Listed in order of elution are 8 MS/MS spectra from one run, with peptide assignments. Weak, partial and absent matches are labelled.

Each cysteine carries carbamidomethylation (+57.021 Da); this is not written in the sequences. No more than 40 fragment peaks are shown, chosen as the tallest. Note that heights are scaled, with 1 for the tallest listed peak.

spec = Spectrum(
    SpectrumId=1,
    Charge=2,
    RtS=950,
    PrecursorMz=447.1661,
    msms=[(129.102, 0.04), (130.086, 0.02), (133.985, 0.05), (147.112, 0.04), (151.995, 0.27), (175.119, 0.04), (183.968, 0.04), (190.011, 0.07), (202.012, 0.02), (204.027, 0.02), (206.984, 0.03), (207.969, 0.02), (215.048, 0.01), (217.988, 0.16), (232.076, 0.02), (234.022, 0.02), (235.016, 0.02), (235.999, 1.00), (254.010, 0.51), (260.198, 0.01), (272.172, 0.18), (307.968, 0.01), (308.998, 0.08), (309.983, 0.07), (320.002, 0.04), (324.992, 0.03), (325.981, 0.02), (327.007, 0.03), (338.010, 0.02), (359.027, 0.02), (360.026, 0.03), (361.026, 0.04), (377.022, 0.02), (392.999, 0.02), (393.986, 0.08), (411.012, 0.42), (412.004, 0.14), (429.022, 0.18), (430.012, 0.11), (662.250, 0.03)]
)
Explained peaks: 175.119 (y(1) +R), 272.172 (y(2) +P), 662.250 (y(5) +DCD), 232.076 (b(2) +AC)
Peptide call: ACDCDPR
Confidence: 90%
Other candidates: none close
PTMs: only the fixed ones; Bonds covered: 3 of 6

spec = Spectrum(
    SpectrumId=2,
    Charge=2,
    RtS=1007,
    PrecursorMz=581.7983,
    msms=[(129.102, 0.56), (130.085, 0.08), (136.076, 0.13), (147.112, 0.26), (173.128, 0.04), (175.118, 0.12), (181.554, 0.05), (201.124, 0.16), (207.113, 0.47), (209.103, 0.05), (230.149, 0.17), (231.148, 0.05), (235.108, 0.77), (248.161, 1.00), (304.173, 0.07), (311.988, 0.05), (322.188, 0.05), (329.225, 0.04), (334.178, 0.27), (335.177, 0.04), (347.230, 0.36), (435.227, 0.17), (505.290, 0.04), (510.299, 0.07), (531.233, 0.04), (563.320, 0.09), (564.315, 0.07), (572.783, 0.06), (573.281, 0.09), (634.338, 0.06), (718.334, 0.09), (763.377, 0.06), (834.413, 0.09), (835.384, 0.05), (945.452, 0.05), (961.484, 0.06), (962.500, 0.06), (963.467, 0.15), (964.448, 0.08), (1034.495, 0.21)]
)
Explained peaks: 175.118 (y(1) +R), 505.290 (y(4) +AMK), 634.338 (y(5) +E), 763.377 (y(6) +E), 834.413 (y(7) +A), 963.467 (y(8) +E), 1034.495 (y(9) +A), 945.452 (y(8)-H2O), 572.783 (parent-H2O 2+), 573.281 (parent-NH3 2+)
Peptide call: KAEAEEAMKR
Confidence: 90%
Other candidates: none close
PTMs: none; Bonds covered: 7 of 9

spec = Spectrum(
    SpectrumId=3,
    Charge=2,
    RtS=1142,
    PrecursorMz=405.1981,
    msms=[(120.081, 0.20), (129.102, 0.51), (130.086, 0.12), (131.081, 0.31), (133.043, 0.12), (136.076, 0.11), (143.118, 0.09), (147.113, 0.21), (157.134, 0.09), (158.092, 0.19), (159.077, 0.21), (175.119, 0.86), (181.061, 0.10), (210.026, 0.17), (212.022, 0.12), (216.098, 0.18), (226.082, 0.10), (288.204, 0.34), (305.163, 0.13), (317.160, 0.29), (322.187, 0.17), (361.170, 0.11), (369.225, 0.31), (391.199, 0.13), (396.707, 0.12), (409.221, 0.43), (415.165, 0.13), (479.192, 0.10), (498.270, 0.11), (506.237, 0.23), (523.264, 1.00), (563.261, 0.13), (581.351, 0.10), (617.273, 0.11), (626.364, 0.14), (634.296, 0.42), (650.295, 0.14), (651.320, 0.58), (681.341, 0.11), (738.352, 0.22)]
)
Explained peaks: 175.119 (y(1) +R), 523.264 (y(5)), 651.320 (y(7) +GA), 738.352 (y(8) +S), 159.077 (b(2) +AS), 216.098 (b(3) +G), 158.092 (y(1)-NH3), 506.237 (y(5)-NH3), 634.296 (y(7)-NH3), 361.170 (y(8)-NH3 2+), 617.273 (b(8)-H2O), 131.081 (a(2)), 136.076 (imm. Y)
Peptide call: ASGAGAGYR
Confidence: 95%
Other candidates: none close
PTMs: none; Bonds covered: 5 of 8

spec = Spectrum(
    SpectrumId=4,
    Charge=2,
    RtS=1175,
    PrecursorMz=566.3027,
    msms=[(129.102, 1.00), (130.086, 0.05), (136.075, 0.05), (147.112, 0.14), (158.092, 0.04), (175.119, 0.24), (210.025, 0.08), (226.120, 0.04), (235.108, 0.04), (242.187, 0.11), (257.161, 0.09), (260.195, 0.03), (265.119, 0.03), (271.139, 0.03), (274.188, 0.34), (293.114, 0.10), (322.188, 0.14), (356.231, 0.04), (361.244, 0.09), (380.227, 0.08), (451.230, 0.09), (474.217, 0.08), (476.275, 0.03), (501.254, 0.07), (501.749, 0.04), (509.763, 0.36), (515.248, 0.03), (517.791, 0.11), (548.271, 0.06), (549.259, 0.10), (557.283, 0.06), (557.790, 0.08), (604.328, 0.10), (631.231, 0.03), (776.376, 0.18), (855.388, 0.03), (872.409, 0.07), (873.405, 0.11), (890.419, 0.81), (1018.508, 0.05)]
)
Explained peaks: 147.112 (y(1) +K), 260.195 (y(2) +L), 361.244 (y(3) +T), 476.275 (y(4) +D), 604.328 (y(5) +Q), 776.376 (y(7) +GD), 890.419 (y(8) +N), 1018.508 (y(9) +K), 509.763 (y(9) 2+), 242.187 (b(2) +IK), 356.231 (b(3) +N), 872.409 (b(8)), 129.102 (y(1)-H2O), 130.086 (y(1)-NH3), 873.405 (y(8)-NH3), 501.254 (y(9)-NH3 2+), 855.388 (b(8)-NH3), 557.790 (parent-NH3 2+)
Peptide call: IKNGDQDTLK
Confidence: 99%
Other candidates: none close
PTMs: none; Bonds covered: 8 of 9

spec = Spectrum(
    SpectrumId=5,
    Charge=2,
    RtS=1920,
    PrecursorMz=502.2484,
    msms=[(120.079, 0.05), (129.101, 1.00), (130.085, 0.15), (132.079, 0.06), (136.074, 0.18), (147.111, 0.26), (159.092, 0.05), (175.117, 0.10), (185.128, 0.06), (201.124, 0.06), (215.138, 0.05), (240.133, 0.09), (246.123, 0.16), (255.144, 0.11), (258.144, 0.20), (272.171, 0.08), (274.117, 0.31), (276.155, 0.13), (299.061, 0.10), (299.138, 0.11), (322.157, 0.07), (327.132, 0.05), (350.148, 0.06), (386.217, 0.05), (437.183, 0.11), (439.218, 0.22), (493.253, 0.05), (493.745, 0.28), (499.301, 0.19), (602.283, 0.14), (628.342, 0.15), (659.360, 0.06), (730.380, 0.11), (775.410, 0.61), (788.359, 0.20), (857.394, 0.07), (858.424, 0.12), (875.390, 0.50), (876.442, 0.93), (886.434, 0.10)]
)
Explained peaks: 147.111 (y(1) +K), 276.155 (y(2) +E), 439.218 (y(3) +Y), 602.283 (y(4) +Y), 788.359 (y(5) +W), 875.390 (y(6) +S), 129.101 (y(1)-H2O), 130.085 (y(1)-NH3), 258.144 (y(2)-H2O), 437.183 (int. SWY), 136.074 (imm. Y), 159.092 (imm. W)
Peptide call: KSWYYEK
Confidence: 99%
Other candidates: none close
PTMs: none; Bonds covered: 6 of 6
Probably co-isolated: KTFEINPR (2+, m/z 502.78): 175.117 (y(1)), 272.171 (y(2)), 386.217 (y(3)), 499.301 (y(4)), 628.342 (y(5)), 775.410 (y(6))

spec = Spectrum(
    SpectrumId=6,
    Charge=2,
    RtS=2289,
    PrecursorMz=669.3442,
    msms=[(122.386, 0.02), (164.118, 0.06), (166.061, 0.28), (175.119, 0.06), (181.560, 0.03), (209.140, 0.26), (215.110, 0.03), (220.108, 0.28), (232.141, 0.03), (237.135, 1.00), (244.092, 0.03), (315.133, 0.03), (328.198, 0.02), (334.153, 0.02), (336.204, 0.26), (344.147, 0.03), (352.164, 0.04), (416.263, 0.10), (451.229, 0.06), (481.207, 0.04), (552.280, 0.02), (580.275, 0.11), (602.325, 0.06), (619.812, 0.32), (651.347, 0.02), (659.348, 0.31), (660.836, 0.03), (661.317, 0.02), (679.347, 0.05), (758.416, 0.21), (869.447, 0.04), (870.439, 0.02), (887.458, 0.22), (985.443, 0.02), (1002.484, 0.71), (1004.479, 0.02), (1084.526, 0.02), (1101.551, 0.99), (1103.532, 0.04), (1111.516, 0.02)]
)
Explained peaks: 175.119 (y(1) +R), 1101.551 (y(10)), 237.135 (b(2) +HV), 1084.526 (y(10)-NH3), 209.140 (a(2)), 660.836 (parent-NH3 2+)
Peptide call: HVGELGAEQLER
Confidence: 60%
Other candidates: none close

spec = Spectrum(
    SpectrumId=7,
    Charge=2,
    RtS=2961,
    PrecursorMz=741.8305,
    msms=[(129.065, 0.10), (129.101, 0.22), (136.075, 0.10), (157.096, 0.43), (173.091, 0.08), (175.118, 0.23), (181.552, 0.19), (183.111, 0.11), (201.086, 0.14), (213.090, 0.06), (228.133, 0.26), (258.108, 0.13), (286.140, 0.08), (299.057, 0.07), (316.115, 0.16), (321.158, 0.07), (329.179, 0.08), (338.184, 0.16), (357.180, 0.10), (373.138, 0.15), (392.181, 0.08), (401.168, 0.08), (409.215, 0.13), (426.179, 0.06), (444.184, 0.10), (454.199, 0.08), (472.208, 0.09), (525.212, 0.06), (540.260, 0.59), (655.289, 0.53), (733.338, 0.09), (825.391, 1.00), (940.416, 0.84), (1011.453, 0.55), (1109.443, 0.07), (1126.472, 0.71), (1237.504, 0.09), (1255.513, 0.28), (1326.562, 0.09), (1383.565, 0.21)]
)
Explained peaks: 175.118 (y(1) +R), 338.184 (y(2) +Y), 409.215 (y(3) +A), 540.260 (y(4) +M), 655.289 (y(5) +D), 825.391 (y(7) +GI), 940.416 (y(8) +D), 1011.453 (y(9) +A), 1126.472 (y(10) +D), 1255.513 (y(11) +E), 1326.562 (y(12) +A), 1383.565 (y(13) +G), 157.096 (b(2) +VG), 228.133 (b(3) +A), 357.180 (b(4) +E), 472.208 (b(5) +D), 321.158 (y(2)-NH3), 1109.443 (y(10)-NH3), 1237.504 (y(11)-H2O), 454.199 (b(5)-H2O), 129.101 (a(2)), 329.179 (a(4)), 129.065 (int. GA), 173.091 (int. AE-CO), 201.086 (int. AE), 258.108 (int. GAE), 286.140 (int. DGI), 316.115 (int. AED), 401.168 (int. DGID), 136.075 (imm. Y)
Peptide call: VGAEDADGIDMAYR
Confidence: 99%
Other candidates: none close
PTMs: none; Bonds covered: 12 of 13

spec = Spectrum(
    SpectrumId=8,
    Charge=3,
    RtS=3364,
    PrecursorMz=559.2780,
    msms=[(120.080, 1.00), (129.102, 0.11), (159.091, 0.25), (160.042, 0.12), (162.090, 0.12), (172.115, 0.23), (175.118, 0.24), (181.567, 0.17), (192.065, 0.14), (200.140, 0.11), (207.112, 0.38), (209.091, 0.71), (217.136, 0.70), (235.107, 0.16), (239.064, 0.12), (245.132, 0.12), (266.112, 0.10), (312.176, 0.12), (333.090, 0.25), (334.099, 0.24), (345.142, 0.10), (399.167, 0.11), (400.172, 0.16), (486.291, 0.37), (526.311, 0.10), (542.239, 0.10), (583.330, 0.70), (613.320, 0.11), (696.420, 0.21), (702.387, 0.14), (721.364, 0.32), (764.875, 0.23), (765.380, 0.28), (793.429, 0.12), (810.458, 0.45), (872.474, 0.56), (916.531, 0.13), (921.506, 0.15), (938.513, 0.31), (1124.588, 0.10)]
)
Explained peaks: 175.118 (y(1) +R), 312.176 (y(2) +H), 526.311 (y(4) +TL), 583.330 (y(5) +G), 696.420 (y(6) +L), 810.458 (y(7) +N), 938.513 (y(8) +Q), 1124.588 (y(9) +W), 613.320 (y(10) 2+ +T), 721.364 (y(12) 2+ +SE), 764.875 (y(13) 2+ +S), 235.107 (b(2) +FS), 793.429 (y(7)-NH3), 207.112 (a(2)), 120.080 (imm. F), 159.091 (imm. W), 765.380 (y(13) 2+ 13C)
Peptide call: FSSETWQNLGTLHR
Confidence: 99%
Other candidates: none close
PTMs: none; Bonds covered: 11 of 13

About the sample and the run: Source organism: Homo sapiens. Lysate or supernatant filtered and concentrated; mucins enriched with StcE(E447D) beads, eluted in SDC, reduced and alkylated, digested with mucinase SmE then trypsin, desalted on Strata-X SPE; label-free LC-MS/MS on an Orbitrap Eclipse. Protease used: trypsin. Instrument: Orbitrap Eclipse (fragmentation by HCD).